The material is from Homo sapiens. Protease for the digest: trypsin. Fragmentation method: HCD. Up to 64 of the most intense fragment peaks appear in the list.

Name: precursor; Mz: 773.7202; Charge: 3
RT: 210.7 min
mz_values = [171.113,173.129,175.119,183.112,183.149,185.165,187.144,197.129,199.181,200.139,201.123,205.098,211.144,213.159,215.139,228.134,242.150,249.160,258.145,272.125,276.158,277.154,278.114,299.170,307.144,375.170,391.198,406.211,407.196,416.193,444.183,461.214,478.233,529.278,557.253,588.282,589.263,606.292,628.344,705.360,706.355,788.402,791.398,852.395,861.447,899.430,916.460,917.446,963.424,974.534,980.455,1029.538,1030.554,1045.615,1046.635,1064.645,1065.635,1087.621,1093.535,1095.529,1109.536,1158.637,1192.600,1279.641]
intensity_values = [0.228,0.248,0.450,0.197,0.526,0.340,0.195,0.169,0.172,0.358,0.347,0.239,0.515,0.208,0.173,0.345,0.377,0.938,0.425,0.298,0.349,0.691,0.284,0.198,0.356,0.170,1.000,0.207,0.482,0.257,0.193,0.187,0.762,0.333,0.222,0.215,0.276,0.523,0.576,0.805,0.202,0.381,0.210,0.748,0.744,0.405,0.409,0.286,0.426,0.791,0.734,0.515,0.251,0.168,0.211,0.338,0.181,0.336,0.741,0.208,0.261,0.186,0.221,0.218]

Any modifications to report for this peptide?
Yes. Reportable: oxidation on M15.

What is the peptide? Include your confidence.
IYNLGTGTGYSVLQM(ox)VQAMEK
Confidence in the match: 99%
Other possibilities: none

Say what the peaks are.
m/z 171.11: internal LG
m/z 185.17: internal VL-CO
m/z 200.14: internal NL-CO
m/z 213.16: internal VL
m/z 228.13: internal NL
m/z 242.15: internal LQ
m/z 249.16: a(2)
m/z 258.15: y(2)-H2O
m/z 276.16: y(2)
m/z 277.15: b(2)
m/z 278.11: internal YN
m/z 299.17: internal VQA
m/z 375.17: internal QM(ox)V
m/z 391.20: b(3)
m/z 407.20: y(3)
m/z 478.23: y(4)
m/z 588.28: y(5)-H2O
m/z 589.26: y(5)-NH3
m/z 606.29: y(5)
m/z 705.36: y(6)
m/z 788.40: y(7)-CH4SO
m/z 852.40: y(7)
m/z 899.43: y(17)-H2O++
m/z 916.46: y(8)-CH4SO
m/z 963.42: y(8)-NH3
m/z 980.46: y(8)
m/z 1029.54: y(9)-CH4SO
m/z 1093.54: y(9)
m/z 1109.54: b(11)-H2O
m/z 1192.60: y(10)
m/z 1279.64: y(11)

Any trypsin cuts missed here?
The peptide contains none.